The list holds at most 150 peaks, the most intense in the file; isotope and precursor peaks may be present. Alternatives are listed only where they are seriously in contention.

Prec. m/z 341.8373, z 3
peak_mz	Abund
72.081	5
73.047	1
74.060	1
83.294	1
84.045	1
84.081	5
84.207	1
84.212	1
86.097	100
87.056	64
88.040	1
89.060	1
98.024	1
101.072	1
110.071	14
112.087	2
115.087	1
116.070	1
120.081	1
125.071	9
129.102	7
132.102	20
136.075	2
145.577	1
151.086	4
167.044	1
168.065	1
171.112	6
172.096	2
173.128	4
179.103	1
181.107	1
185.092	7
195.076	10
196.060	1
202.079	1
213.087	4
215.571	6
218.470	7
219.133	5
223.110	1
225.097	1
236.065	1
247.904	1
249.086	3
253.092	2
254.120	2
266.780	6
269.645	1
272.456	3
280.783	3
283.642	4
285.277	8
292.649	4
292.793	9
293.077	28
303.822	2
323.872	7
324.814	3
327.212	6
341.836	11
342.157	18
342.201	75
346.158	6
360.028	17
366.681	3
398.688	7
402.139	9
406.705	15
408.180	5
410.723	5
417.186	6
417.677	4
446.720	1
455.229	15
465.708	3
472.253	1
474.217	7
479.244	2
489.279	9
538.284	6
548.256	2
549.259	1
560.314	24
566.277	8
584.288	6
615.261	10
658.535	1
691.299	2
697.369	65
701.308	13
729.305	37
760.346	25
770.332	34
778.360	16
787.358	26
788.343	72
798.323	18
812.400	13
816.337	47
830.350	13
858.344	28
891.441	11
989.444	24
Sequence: NPDHARNSL [99%]
Elemental formula: C41H66N16O15 | Matched intensity: 45% | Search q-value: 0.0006 | Precursor neutral mass: 1022.490 Da
Peak labels: 86.10 is imm. L/I; 788.34 is b7-NH3+; 697.37 is y6+; 87.06 is a1+; 787.36 is b7-H2O+; 560.31 is y5+; 132.10 is y1+; 406.71 is y7++; 455.23 is y8++; 110.07 is imm. H; 812.40 is y7+; 891.44 is y8-H2O+; 341.84 is precursor+++; 195.08 is b2-NH3+; 489.28 is y4+; 185.09 is int(PD-CO); 219.13 is y2+; 213.09 is int(PD); 253.09 is int(DH); 303.82 is y8+++; 479.24 is int(HARN); 112.09 is imm. R-NH3; 225.10 is int(DH-CO); 88.04 is imm. D; 472.25 is y4-NH3+; 446.72 is y8-NH3++

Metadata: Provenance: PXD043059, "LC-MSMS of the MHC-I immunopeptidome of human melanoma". The specimen is from Homo sapiens. Conditions of this sample: extract: MHC class I immunoprecipitated peptides. These are peptides measured without any protease digest. The mass spectrometer was orbitrap.